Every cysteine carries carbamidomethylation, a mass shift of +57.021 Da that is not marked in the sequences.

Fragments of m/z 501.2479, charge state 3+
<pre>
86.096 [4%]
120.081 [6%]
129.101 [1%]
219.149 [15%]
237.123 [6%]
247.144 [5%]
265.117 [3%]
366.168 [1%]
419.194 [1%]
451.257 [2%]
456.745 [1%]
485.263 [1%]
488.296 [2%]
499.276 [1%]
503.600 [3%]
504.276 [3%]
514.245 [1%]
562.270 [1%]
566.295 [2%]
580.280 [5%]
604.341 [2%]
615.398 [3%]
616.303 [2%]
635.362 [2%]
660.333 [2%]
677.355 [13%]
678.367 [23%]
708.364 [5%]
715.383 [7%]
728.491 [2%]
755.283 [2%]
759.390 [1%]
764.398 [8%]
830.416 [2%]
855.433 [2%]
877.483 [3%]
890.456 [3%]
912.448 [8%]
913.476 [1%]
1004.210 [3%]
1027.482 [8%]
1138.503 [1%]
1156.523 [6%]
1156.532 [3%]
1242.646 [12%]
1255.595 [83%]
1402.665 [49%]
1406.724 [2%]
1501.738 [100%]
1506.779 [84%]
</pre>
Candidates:
* VFVEDGFKEFER, probability 99%
Modifications: none
Formula: C70H100N16O21
Theoretical neutral mass: 1500.7249 Da
Explained intensity: 58%
Backbone bonds with an ion: 8 of 11
Protein: 2,3-bisphosphoglycerate-independent phosphoglycerate mutase (gpmI, Q3KJH9)
Position in protein: 269-280
Measured neutral mass: 1500.722 Da
Order taken from the database: E9-R12
What each peak is: 580.280 y4, 708.364 y5, 855.433 y6, 912.448 y7, 1027.482 y8, 514.245 y8++, 1156.523 y9, 1255.595 y10, 1402.665 y11, 247.144 b2, 562.270 y4-H2O, 1138.503 y9-H2O, 219.149 a2, 1501.738 precursor, 120.081 immonium F

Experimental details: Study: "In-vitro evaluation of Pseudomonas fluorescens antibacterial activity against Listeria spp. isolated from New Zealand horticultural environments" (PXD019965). This sample is of Pseudomonas fluorescens origin. Cultures grown 24 h in BHI broth, pelleted; whole-cell lysates urea-denatured, cysteines alkylated with iodoacetamide, trypsin digested; nanoLC-MS/MS on TripleTOF 6600 with information-dependent acquisition, ProteinPilot search against UniProt P. fluorescens. enzyme=trypsin. Analysis was carried out on TripleTOF 6600.